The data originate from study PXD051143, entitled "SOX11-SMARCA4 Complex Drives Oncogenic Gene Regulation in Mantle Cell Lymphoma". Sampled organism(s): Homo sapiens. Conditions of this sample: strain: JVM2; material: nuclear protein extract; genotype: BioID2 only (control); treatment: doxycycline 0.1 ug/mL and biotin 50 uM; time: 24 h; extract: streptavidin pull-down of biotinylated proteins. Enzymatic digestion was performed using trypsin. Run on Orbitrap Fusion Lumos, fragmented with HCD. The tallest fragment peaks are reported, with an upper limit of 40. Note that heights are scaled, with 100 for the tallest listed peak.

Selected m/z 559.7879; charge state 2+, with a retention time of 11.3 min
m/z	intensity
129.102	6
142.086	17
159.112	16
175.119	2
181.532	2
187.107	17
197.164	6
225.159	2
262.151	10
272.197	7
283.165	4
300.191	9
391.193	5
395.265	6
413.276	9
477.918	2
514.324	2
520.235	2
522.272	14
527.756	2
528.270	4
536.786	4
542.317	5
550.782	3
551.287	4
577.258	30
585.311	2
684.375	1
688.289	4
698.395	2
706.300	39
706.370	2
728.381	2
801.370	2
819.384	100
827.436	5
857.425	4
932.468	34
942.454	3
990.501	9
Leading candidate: K[Carboxymethyl]LLEGEESR
Confidence in the match: leaning, 75%
Alternatives: something else [doubtful, 25%]
Peak identities: y1 175.119; y2 262.151; y3 391.193; y4 520.235; y5 577.258; y6 706.300; y7 819.384; y8 932.468; b2 300.191; b3 413.276; b4 542.317; b6 728.381; b7 857.425; y6-H2O 688.289; y7-H2O 801.370; b2-NH3 283.165; b3-H2O 395.265; a1 159.112; a2 272.197; a4 514.324; prec-H2O 2+ 550.782; prec-H2O 2+ 13C 551.287